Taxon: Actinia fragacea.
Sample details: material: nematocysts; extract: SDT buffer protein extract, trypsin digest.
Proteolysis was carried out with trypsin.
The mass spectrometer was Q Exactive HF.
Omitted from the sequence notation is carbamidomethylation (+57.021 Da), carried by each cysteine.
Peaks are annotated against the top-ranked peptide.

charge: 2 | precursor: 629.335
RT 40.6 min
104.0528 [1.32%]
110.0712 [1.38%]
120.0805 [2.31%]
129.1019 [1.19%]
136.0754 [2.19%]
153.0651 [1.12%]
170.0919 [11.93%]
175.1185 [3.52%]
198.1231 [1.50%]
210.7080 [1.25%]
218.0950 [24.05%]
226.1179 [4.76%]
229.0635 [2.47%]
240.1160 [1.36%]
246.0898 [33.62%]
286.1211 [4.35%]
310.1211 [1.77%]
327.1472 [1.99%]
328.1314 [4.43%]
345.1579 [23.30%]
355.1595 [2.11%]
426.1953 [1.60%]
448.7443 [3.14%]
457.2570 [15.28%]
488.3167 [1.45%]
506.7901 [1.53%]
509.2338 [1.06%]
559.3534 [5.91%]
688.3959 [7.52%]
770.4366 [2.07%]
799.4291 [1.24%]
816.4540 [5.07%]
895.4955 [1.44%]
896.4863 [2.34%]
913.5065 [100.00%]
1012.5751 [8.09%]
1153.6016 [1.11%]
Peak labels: 175.1185 -> y1 +R, 488.3167 -> y4 +TVL, 559.3534 -> y5 +A, 688.3959 -> y6 +E, 816.4540 -> y7 +Q, 913.5065 -> y8 +P, 457.2570 -> y8^2+, 1012.5751 -> y9 +V, 506.7901 -> y9^2+, 246.0898 -> b2 +NM, 345.1579 -> b3 +V, 799.4291 -> y7-NH3, 895.4955 -> y8-H2O, 896.4863 -> y8-NH3, 448.7443 -> y8-NH3^2+, 229.0635 -> b2-NH3, 327.1472 -> b3-H2O, 328.1314 -> b3-NH3, 218.0950 -> a2, 198.1231 -> int(PQ-CO), 226.1179 -> int(PQ), 355.1595 -> int(PQE), 426.1953 -> int(PQEA), 104.0528 -> immonium M
Candidate peptides:
#1 NMVPQEATVLR (99%)
Mods: none | Chemical formula: C53H92N16O17S | Monoisotopic mass: 1256.6547 Da | Explained intensity: 89% | Bonds covered: 7 of 10 | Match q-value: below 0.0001 | Measured neutral mass: 1256.655 Da | Order not fixed by the main ion series: N1-M2, T8-L10